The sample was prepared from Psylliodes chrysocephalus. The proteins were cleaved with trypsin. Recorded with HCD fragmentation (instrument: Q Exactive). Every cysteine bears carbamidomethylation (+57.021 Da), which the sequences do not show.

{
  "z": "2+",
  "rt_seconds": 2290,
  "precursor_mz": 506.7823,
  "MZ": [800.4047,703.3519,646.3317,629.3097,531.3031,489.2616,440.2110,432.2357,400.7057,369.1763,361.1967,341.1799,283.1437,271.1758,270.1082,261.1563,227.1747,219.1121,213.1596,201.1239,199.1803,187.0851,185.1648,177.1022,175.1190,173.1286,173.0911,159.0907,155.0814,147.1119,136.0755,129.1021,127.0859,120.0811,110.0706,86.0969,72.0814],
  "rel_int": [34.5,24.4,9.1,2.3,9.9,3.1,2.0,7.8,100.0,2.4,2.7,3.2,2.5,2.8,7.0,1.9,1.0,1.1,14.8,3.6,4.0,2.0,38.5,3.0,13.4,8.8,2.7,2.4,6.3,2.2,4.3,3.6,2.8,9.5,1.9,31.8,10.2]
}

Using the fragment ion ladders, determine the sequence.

The precursor ion at m/z 506.7823 carries charge 2+, so its neutral mass is 1011.550 Da.

y ladder (C-terminus first), start = water + proton (19.018):
y1 175.1190: +156.1012 = R
y2 361.1967: +186.0777 = W
y3 432.2357: +71.0390 = A
y4 531.3031: +99.0674 = V
y5 646.3317: +115.0286 = D
y6 703.3519: +57.0202 = G
y7 800.4047: +97.0528 = P
Last y -> MH+ (whole peptide): 212.15 = a gap (could be L/I + V, in either order)

These singly charged ions give only part of the sequence: [212.15]PGDVAWR.

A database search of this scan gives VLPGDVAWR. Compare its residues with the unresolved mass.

VL weighs 212.152, for the gap of 212.15.
Total: 1011.550 Da calculated, 1011.550 Da from the precursor.

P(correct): 0.99
Assigned peaks: 175.1190 y1; 361.1967 y2; 432.2357 y3; 531.3031 y4; 646.3317 y5; 703.3519 y6; 800.4047 y7; 400.7057 y7^2; 213.1596 b2; 629.3097 y5-NH3; 185.1648 a2; 127.0859 internal-PG-CO; 155.0814 internal-PG; 270.1082 internal-PGD; 369.1763 internal-PGDV; 440.2110 internal-PGDVA; 72.0814 imm. V; 86.0969 imm. L/I; 159.0907 imm. W